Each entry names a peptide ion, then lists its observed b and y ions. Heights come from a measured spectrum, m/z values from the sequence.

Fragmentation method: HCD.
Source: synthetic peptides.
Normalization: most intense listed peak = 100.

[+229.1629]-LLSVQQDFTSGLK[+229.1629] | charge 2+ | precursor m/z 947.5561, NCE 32
	343.254 (100) b1
	376.276 (79) y1
	456.338 (89) b2
	489.360 (15) y2
	543.370 (80) b3
	546.381 (43) y3
	633.413 (45) y4
	642.439 (58) b4
	676.375 (1) y10++
	734.461 (36) y5
	770.497 (49) b5
	776.433 (2) y12++
	881.529 (82) y6
	898.556 (27) b6
	996.556 (44) y7
	1013.583 (71) b7
	1124.615 (39) y8
	1160.651 (17) b8
	1252.673 (50) y9
	1261.699 (15) b9
	1348.731 (9) b10
	1351.742 (21) y10
	1405.752 (10) b11
	1438.774 (49) y11
	1518.837 (17) b12
	1551.858 (36) y12

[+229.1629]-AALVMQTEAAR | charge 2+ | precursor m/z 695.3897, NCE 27
	175.119 (89) y1
	246.156 (6) y2
	301.207 (100) b1
	317.193 (93) y3
	372.244 (79) b2
	446.236 (6) y4
	485.328 (83) b3
	547.283 (12) y5
	584.397 (98) b4
	675.342 (17) y6
	715.437 (47) b5
	806.383 (45) y7
	843.496 (24) b6
	905.451 (46) y8
	944.544 (13) b7
	1018.535 (30) y9
	1073.586 (25) b8
	1089.572 (40) y10
	1144.623 (13) b9
	1215.661 (14) b10

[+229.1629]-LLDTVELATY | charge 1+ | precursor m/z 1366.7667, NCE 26
	343.254 (5) b1
	456.338 (8) b2
	571.365 (28) b3
	672.413 (15) b4
	771.481 (35) b5
	900.524 (65) b6
	1013.608 (86) b7
	1084.645 (100) b8
	1185.693 (49) b9